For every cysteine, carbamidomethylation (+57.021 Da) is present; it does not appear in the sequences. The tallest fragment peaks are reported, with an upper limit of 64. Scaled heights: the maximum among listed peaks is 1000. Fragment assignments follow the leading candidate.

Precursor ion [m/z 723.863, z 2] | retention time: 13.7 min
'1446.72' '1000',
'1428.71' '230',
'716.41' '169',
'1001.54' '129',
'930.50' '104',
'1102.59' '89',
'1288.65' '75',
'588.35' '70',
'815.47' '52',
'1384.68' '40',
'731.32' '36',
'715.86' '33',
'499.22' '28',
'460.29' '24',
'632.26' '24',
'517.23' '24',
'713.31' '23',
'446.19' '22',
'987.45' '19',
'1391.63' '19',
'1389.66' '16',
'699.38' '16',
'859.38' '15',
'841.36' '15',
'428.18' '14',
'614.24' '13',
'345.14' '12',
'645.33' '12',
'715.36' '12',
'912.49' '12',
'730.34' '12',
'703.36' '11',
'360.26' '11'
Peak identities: 460.29 y4; 588.35 y5 +Q; 716.41 y6 +Q; 815.47 y7 +V; 930.50 y8 +D; 1001.54 y9 +A; 1102.59 y10 +T; 1288.65 y12 +GE; 345.14 b4; 446.19 b5 +T; 517.23 b6 +A; 632.26 b7 +D; 731.32 b8 +V; 859.38 b9 +Q; 987.45 b10 +Q; 699.38 y6-17; 912.49 y8-18; 428.18 b5-18; 499.22 b6-18; 614.24 b7-18; 713.31 b8-18; 715.36 parent-17^2+; 1446.72 parent
Putative peptide: GTGETADVQQTIAR (prob. 99%)
Chemical formula: C58H99N19O24
Calculated mass: 1445.7110 Da
Backbone bonds with an ion: 8 of 13
Order taken from the database: G1-T2, G3-E4, T11-R14

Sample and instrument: The biological source of the sample is Phytophthora nicotianae. The sample: material: zoospore flagella membrane fraction; time: zoospore stage; medium: V8 liquid medium, then 2% water agar for 7 days, zoospores released in water; extract: membrane-enriched (Mem-PER), SDS-PAGE gel band in-gel tryptic digest. The proteins were cleaved with trypsin. The spectra were recorded on timsTOF Pro.